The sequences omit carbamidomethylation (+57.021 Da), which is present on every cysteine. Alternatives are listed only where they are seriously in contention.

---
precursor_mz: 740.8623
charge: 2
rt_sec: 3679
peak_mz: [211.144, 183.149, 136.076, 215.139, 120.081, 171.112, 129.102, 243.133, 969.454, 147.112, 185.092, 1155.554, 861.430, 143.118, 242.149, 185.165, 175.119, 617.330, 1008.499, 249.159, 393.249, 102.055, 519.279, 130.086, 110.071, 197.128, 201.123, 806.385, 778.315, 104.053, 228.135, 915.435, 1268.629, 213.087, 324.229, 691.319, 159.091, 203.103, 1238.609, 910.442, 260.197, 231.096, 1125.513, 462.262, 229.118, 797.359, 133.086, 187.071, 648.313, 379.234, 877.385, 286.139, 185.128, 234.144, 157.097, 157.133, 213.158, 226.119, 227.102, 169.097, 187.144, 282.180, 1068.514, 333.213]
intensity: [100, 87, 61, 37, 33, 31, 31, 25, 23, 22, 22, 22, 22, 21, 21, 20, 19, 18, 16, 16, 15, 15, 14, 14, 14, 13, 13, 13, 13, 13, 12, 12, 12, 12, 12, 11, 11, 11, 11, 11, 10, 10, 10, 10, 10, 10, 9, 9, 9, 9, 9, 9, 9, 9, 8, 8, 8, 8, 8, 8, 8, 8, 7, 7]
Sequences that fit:
- LETEFGINDSDLK: 99%
Molecular formula: C64H101N15O25; Backbone bonds with an ion: 7 of 12; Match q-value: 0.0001; Taxon: Phaeocystis antarctica; Residues the ladder does not order: L1-E2, T3-E4, G6-I7, N8-D9, S10-D11
Peak labels: 147.112: y1; 260.197: y2; 462.262: y4; 691.319: y6; 861.430: y8; 1008.499: y9; 243.133: b2; 129.102: y1-H2O; 130.086: y1-NH3; 215.139: a2; 102.055: immonium E; 120.081: immonium F

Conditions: organism=Phaeocystis antarctica. Cleavage enzyme: trypsin. The data come from Q Exactive.